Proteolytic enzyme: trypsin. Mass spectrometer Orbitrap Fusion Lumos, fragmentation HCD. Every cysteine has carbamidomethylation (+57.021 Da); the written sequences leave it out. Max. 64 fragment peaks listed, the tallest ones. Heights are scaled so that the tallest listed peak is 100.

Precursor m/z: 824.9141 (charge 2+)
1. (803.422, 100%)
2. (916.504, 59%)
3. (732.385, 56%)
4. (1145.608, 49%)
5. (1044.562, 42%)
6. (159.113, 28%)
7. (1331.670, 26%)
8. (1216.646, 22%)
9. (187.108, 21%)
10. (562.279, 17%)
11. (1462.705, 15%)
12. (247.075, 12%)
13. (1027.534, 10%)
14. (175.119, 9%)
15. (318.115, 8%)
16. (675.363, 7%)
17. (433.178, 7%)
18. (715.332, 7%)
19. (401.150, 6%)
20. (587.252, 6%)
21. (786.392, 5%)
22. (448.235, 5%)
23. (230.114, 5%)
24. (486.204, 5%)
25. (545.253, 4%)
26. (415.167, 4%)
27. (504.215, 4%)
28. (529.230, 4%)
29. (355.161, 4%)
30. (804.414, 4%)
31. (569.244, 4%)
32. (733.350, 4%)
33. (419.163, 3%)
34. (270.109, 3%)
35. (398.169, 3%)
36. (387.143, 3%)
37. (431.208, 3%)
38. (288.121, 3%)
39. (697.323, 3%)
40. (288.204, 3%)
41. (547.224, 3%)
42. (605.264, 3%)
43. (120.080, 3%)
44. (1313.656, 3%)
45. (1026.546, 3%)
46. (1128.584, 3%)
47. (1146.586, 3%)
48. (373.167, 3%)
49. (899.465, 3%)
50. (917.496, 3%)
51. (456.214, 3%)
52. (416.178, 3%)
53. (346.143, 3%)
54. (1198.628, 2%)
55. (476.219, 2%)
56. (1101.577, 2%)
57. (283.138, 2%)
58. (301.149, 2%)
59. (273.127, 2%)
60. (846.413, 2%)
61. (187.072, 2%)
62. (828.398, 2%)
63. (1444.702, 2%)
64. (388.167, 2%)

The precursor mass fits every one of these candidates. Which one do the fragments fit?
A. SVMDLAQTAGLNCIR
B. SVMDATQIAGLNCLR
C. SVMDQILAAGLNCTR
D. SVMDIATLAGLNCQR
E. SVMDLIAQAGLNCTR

B, that is, SVMDATQIAGLNCLR.

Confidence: 99%
Ions assigned: 159.11 a2; 175.12 y1; 187.07 DA internal; 187.11 b2; 230.11 TQ internal; 247.08 MD internal; 270.11 DAT-H2O internal; 288.12 DAT internal; 288.20 y2; 301.15 ATQ internal; 318.12 MDA internal; 346.14 VMD internal; 388.17 LNC internal; 415.17 b4-H2O; 416.18 DATQ internal; 419.16 MDAT internal; 431.21 y3-NH3; 433.18 b4; 448.24 y3; 476.22 a5; 486.20 b5-H2O; 504.22 b5; 545.25 y4-NH3; 562.28 y4; 587.25 b6-H2O; 605.26 b6; 675.36 y5; 732.39 y6; 786.39 y7-NH3; 803.42 y7; 828.40 b8-H2O; 846.41 b8; 899.47 y8-NH3; 916.50 y8; 1027.53 y9-NH3; 1044.56 y9; 1128.58 y10-NH3; 1145.61 y10; 1198.63 y11-H2O; 1216.65 y11; 1313.66 y12-H2O; 1331.67 y12; 1444.70 y13-H2O; 1462.71 y13